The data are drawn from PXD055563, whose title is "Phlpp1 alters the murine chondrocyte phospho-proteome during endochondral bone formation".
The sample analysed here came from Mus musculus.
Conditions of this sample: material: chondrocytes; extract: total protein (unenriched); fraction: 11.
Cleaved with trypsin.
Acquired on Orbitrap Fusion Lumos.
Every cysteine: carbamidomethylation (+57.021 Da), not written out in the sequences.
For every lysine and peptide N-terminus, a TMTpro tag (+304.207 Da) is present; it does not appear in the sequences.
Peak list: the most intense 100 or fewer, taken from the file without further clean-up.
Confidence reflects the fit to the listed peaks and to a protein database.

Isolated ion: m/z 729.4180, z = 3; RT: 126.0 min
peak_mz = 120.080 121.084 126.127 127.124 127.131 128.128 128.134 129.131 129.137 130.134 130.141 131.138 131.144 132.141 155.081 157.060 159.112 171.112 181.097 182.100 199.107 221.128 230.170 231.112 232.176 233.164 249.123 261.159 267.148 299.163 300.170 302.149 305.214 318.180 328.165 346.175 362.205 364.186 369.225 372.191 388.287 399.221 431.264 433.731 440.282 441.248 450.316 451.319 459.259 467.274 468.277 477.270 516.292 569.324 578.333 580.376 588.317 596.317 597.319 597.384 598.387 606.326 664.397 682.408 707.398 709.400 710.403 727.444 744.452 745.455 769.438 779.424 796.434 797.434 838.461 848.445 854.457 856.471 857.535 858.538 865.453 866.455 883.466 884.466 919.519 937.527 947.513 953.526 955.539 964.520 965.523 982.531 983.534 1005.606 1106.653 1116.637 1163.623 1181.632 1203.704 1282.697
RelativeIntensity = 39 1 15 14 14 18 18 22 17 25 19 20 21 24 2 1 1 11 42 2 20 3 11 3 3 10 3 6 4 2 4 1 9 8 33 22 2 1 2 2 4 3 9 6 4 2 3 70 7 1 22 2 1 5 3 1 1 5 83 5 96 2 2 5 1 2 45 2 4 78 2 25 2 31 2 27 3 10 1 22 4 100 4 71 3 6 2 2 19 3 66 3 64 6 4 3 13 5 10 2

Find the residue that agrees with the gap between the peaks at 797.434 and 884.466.
The spacing of 87.032 matches serine (S), whose residue mass is 87.032.

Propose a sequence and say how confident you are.
- YEISSVPTFLFFK - 99%

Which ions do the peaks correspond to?
866.455: b5-H2O, 598.387: y2, 597.319: b2, 745.455: y3, 884.466: b5, 451.319: y1, 965.523: b6-H2O, 983.534: b6, 710.403: b3, 181.097: internal PT-H2O, 120.080: F immonium, 328.165: internal PTF-H2O, 797.434: b4, 779.424: b4-H2O, 130.134: reporter ion, 132.141: reporter ion, 858.538: y4, 468.277: b1, 346.175: internal PTF, 129.131: reporter ion, 131.144: reporter ion, 131.138: reporter ion, 199.107: internal PT, 130.141: reporter ion, 955.539: a6, 128.128: reporter ion, 128.134: reporter ion, 129.137: reporter ion, 126.127: reporter ion, 127.124: reporter ion, 127.131: reporter ion, 1163.623: b8-H2O, 171.112: internal PT-CO, 856.471: a5, 233.164: internal FL-CO, 1203.704: y7, 305.214: whole tag, 459.259: internal PTFL, 1005.606: y5, 261.159: internal FL, 682.408: a3, 1181.632: b8, 569.324: a2, 440.282: a1, 1106.653: y6, 249.123: internal TF, 221.128: internal TF-CO, 231.112: internal TF-H2O, 362.205: internal TFL, 769.438: a4, 727.444: y3-H2O, 606.326: internal PTFLF, 182.100: internal PT-H2O M+1, 580.376: y2-H2O, 121.084: F immonium M+1

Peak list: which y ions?
y1, y2, y3, y4, y5, y6 and y7.

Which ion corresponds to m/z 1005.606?
The peak at m/z 1005.606 comes from y5, that is, the last 5 residues (FLFFK), charge 1+.

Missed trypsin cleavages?
No missed cleavages.